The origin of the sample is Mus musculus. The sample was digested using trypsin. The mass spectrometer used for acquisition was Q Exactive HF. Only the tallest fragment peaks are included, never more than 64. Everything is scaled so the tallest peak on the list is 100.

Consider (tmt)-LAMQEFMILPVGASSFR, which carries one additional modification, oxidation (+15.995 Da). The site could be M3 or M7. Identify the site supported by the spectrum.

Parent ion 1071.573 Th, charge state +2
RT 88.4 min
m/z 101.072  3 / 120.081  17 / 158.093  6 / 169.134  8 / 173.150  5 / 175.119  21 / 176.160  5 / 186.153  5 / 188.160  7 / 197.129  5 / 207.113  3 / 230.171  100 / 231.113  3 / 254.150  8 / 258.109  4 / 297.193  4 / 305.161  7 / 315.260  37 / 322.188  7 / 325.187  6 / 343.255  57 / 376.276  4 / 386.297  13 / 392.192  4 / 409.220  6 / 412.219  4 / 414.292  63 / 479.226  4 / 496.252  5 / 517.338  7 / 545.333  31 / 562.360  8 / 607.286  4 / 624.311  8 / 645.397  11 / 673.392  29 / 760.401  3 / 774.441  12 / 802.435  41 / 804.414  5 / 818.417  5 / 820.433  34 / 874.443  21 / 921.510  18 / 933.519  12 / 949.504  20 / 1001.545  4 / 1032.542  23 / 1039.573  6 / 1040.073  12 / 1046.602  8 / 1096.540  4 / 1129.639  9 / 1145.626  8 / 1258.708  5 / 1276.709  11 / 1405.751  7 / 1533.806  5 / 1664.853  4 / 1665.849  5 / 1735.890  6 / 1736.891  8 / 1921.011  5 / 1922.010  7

Fits M7, not M3: b3 at 545.333, b4 at 673.392 and b6 at 949.504. Result: site M7, (tmt)-LAMQEFM(ox)ILPVGASSFR.

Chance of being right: 0.99
Fragment ions: 175.119 y1; 322.188 y2; 409.220 y3; 496.252 y4; 624.311 y6; 820.433 y8; 933.519 y9; 1046.602 y10; 343.255 b1; 414.292 b2; 545.333 b3; 673.392 b4; 802.435 b5; 949.504 b6; 1096.540 b7; 158.093 y1-NH3; 305.161 y2-NH3; 392.192 y3-NH3; 479.226 y4-NH3; 607.286 y6-NH3; 1129.639 y11-CH4SO; 1276.709 y12-CH4SO; 1405.751 y13-CH4SO; 1533.806 y14-CH4SO; 1664.853 y15-CH4SO; 1735.890 y16-CH4SO; 1032.542 b7-CH4SO; 1145.626 b8-CH4SO; 1258.708 b9-CH4SO; 315.260 a1; 386.297 a2; 517.338 a3; 645.397 a4; 774.441 a5; 921.510 a6; 1039.573 precursor-CH4SO^2; 169.134 int. PV-CO; 197.129 int. PV; 254.150 int. PVG; 258.109 int. QE; 325.187 int. PVGA; 412.219 int. PVGAS; 101.072 immonium Q; 120.081 immonium F; 230.171 tag ion; 1040.073 precursor-CH4SO^2+i; 1665.849 y15-CH4SO+i; 1736.891 y16-CH4SO+i